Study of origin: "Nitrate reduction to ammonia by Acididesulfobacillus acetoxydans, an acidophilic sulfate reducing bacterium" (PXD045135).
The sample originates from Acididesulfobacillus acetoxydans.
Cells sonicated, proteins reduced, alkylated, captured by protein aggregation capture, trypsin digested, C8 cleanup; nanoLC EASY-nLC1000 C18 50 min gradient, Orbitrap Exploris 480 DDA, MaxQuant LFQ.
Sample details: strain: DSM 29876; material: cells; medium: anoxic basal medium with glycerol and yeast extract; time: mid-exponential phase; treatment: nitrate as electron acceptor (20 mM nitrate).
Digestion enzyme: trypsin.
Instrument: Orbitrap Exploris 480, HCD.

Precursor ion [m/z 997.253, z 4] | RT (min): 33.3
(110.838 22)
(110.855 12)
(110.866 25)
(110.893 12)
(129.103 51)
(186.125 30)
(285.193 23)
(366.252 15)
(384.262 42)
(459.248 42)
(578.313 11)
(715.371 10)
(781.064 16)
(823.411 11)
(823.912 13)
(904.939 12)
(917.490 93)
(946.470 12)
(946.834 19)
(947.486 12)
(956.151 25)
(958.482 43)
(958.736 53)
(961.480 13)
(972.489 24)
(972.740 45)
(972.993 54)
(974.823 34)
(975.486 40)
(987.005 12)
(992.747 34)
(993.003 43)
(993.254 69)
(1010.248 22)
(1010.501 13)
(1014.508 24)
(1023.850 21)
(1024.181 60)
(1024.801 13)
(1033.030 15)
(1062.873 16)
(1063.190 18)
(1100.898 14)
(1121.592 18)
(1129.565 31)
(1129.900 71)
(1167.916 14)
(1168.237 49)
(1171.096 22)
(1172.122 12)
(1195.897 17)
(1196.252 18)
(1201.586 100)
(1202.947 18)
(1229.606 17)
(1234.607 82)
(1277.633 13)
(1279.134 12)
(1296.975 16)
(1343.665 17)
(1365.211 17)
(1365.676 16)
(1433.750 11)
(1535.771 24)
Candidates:
1. VGKVTDSLSRQEETDYLYLRGPYGHGFPLEQFAGR (90%)
Modifications: none
Molecular formula: C179H269N49O55
Theoretical neutral mass: 3984.9759 Da
Explained intensity: 64%
Backbone bonds with an ion: 14 of 34
Protein: Cytochrome-c3 hydrogenase, gamma subunit (DEACI_4026, A0A8S0VYM7)
Organism: Acididesulfobacillus acetoxydans
Observed mass: 3984.983 Da
Stretches of unproven order: G2-K3, S7-E12, T14-D15, Y18-H25, P28-E30, Q31-R35
Ion assignments: 1201.586 y31 3+, 917.490 y8, 1234.607 y32 3+, 1129.900 y29 3+ iso1, 993.254 precursor-NH3 4+ iso1, 1024.181 b27 3+ iso1, 972.993 y34 4+ iso2, 129.103 a2, 972.740 y34 4+ iso1, 993.003 precursor-NH3 4+, 459.248 y8 2+, 384.262 b4, 974.823 b26 3+, 992.747 precursor-H2O 4+, 1129.565 y29 3+, 186.125 GK internal, 972.489 y34 4+, 285.193 b3, 1171.096 y20 2+, 1023.850 b27 3+, 1121.592 y10, 1343.665 y23 2+, 781.064 y20 3+, 1033.030 y18 2+, 366.252 b4-H2O, 1167.916 y30 3+, 961.480 b17 2+, 823.912 b15 2+ iso1, 904.939 b16 2+, 1279.134 y22 2+, 823.411 b15 2+, 578.313 y5, 715.371 b13 2+